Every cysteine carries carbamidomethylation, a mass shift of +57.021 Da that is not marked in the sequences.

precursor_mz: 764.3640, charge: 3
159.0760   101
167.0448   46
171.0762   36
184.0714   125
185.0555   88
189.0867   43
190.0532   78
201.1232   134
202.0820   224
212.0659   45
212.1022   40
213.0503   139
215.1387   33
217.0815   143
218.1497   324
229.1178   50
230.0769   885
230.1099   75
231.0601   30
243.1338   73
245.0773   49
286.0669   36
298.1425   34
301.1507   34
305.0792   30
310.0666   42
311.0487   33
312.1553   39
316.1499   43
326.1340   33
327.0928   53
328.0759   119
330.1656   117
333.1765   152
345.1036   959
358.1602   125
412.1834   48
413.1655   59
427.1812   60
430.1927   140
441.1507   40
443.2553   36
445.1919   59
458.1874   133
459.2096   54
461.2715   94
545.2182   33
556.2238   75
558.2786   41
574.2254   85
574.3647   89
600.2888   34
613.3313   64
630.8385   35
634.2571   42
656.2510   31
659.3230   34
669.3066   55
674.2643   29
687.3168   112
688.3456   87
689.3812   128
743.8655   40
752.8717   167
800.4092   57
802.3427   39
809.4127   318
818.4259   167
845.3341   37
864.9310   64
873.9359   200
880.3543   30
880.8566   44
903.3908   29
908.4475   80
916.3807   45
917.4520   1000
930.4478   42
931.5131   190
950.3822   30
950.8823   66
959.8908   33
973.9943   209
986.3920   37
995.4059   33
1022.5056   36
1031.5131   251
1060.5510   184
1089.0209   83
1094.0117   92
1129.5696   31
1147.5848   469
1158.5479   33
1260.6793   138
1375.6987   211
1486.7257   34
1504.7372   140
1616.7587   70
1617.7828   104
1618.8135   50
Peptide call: NDDISELEDLSELEDLKDAK, 99%
Modified residues: none; Precursor mass error: +0.1 ppm; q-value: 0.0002; Precursor neutral mass: 2290.070 Da; Residues the ladder does not order: D15-L16, A19-K20
Marked peaks:
- 189.0867: int. SE-CO
- 201.1232: y2-NH3+
- 202.0820: a2+
- 212.0659: b2-H2O+
- 213.0503: b2-NH3+
- 215.1387: int. EL-CO
- 217.0815: int. SE
- 218.1497: y2+
- 229.1178: int. DI
- 230.0769: b2+
- 231.0601: int. DD
- 243.1338: int. EL
- 245.0773: int. ED
- 312.1553: int. ISE-H2O
- 316.1499: y3-NH3+
- 327.0928: b3-H2O+
- 328.0759: b3-NH3+
- 330.1656: int. ISE
- 333.1765: y3+
- 345.1036: b3+
- 358.1602: int. LED
- 430.1927: a4+
- 445.1919: int. DISE
- 458.1874: b4+
- 459.2096: int. SELE
- 461.2715: y4+
- 545.2182: b5+
- 630.8385: y11++
- 656.2510: b6-H2O+
- 674.2643: b6+
- 688.3456: y12++
- 689.3812: y6+
- 743.8655: y13-H2O++
- 752.8717: y13++
- 800.4092: y7-H2O+
- 809.4127: y14++
- 818.4259: y7+
- 864.9310: y15-H2O++
- 873.9359: y15++
- 908.4475: y16-H2O++
- 916.3807: b8+
- 917.4520: y16++
- 931.5131: y8+
- 973.9943: y17++
- 1022.5056: y18-H2O++
- 1031.5131: y18++
- 1060.5510: y9+
- 1089.0209: y19++
- 1129.5696: y10-H2O+
- 1147.5848: y10+
- 1375.6987: y12+
- 1486.7257: y13-H2O+
- 1504.7372: y13+

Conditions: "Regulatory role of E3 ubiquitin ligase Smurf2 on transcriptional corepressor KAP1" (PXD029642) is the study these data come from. Sample origin: Homo sapiens. Recorded for this sample: strain: HEK293T; material: cells; genotype: FLAG-KAP1 overexpression. The enzyme used for digestion was trypsin. The spectra come from Q Exactive, and fragmentation was by HCD.